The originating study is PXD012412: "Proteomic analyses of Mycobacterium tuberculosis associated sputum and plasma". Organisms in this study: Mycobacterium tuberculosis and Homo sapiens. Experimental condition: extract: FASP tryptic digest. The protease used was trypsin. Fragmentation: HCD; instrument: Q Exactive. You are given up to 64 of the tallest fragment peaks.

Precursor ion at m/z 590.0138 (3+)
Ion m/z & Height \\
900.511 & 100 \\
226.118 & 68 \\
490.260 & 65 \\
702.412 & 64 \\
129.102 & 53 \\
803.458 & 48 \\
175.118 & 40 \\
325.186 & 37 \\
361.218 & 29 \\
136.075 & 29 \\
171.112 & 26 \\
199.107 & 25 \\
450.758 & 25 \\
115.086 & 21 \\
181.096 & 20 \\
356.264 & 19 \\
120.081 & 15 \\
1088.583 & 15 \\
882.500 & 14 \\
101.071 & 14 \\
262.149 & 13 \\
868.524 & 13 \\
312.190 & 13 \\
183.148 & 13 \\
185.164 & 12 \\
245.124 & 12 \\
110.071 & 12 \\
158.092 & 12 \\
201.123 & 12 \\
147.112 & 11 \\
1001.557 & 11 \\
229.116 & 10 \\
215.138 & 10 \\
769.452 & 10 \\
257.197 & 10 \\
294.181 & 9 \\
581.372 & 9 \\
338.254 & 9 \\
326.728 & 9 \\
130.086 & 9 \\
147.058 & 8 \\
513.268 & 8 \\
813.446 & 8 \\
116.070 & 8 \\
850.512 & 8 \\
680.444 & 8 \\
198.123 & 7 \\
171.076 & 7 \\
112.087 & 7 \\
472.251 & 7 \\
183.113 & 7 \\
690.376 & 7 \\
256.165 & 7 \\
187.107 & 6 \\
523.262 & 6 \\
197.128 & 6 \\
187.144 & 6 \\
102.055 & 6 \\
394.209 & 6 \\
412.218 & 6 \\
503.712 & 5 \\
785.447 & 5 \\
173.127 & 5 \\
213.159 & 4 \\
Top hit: IGFLNPLLSLPLLDSR (0.75)
Precursor neutral mass: 1767.020 Da
Identified fragments:
175.118 → y1 +R
262.149 → y2 +S
490.260 → y4 +LD
900.511 → y8
450.758 → y8++
171.112 → b2 +IG
868.524 → b8
158.092 → y1-NH3
245.124 → y2-NH3
472.251 → y4-H2O
882.500 → y8-H2O
850.512 → b8-H2O
325.186 → internal LNP
112.087 → R-NH3 immonium
120.081 → F immonium